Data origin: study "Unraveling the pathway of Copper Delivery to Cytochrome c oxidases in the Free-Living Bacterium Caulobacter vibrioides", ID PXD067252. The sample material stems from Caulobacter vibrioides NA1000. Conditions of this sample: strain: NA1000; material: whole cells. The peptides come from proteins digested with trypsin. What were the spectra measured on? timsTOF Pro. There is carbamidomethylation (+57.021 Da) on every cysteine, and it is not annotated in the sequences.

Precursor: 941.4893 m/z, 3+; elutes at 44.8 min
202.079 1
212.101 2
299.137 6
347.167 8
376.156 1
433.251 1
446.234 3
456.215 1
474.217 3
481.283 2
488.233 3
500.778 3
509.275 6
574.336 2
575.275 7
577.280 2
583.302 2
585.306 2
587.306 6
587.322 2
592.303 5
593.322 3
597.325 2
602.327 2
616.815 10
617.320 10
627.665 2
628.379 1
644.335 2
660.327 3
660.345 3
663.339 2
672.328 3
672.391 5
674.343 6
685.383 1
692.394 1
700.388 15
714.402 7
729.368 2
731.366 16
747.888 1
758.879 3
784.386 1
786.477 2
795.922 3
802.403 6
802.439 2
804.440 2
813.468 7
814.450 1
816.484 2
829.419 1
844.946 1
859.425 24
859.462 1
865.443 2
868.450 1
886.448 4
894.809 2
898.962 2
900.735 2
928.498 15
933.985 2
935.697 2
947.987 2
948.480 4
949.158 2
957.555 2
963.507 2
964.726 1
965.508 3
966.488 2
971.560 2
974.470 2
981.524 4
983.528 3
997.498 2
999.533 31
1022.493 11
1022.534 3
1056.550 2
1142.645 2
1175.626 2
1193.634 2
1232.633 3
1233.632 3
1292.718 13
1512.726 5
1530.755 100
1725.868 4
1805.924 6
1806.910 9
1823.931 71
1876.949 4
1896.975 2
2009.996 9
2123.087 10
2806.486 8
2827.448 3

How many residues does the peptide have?
It has 28 residues.

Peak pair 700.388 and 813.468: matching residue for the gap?
The separation is 113.080, consistent with leucine or isoleucine (L/I) at residue mass 113.084.

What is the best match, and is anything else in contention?
VSGTELLLDAPPVPNSPLYGAGVEVGDR (prob. 99%)

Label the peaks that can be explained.
212.101 = int PN, 299.137 = int PNS, 347.167 = y3, 446.234 = y4, 456.215 = b5-H2O, 474.217 = b5, 575.275 = y5, 587.306 = b6, 616.815 = y12++, 617.320 = y12++ isotope, 660.327 = y13++, 672.391 = a7, 674.343 = y6, 700.388 = b7, 731.366 = y7, 784.386 = y8-H2O, 802.403 = y8, 813.468 = b8, 859.425 = y9, 928.498 = b9, 947.987 = y19++, 981.524 = b10-H2O, 999.533 = b10, 1022.493 = y10, 1175.626 = b12-H2O, 1193.634 = b12, 1232.633 = y12, 1233.632 = y12 isotope, 1292.718 = b13, 1512.726 = y15-H2O, 1530.755 = y15, 1805.924 = y18-H2O, 1806.910 = y18-NH3, 1823.931 = y18, 1876.949 = y19-H2O, 2009.996 = y20, 2123.087 = y21

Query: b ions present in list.
b5, b6, b7, b8, b9, b10, b12 and b13.

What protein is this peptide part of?
M61 glycyl aminopeptidase (CCNA_02622, A0A0H3CCL1), residues 508 to 535.

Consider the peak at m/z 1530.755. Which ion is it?
m/z 1530.755 is labelled y15, which refers to the last 15 residues (PNSPLYGAGVEVGDR), charge 1+.

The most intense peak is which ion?
The peak at m/z 1530.755 belongs to y15, i.e. the last 15 residues (PNSPLYGAGVEVGDR), charge 1+.